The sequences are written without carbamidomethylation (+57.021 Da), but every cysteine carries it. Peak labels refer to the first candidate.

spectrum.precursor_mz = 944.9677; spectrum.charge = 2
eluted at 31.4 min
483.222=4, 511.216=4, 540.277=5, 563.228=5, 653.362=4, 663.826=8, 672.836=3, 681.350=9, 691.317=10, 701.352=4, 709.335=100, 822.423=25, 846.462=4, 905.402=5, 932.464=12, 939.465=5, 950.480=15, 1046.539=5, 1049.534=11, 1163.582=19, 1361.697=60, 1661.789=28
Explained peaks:
709.335  y6
822.423  y7 +L
950.480  y8 +Q
1049.534  y9 +V
1163.582  y10 +N
1361.697  y12 +PT
681.350  y12++
1661.789  y15 +ADN
939.465  b9
672.836  y12-NH3++
511.216  b5-NH3
540.277  internal-PTNVQ
563.228  internal-PGMYN
653.362  internal-PTNVQL
Top hit: NIADNPTNVQLPGMYNK (0.90)
Calculated monoisotopic mass: 1887.9149 Da | Cleavages seen: 7 of 16 | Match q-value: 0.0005 | Stretches of unproven order: N1-I2, A3-N5, P6-T7, P12-K17

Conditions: In terms of species, the sample is from Arabidopsis thaliana. Experimental condition: material: rosette leaf, StrepTactin affinity eluate. Digestion enzyme: trypsin. The instrument used was Q Exactive.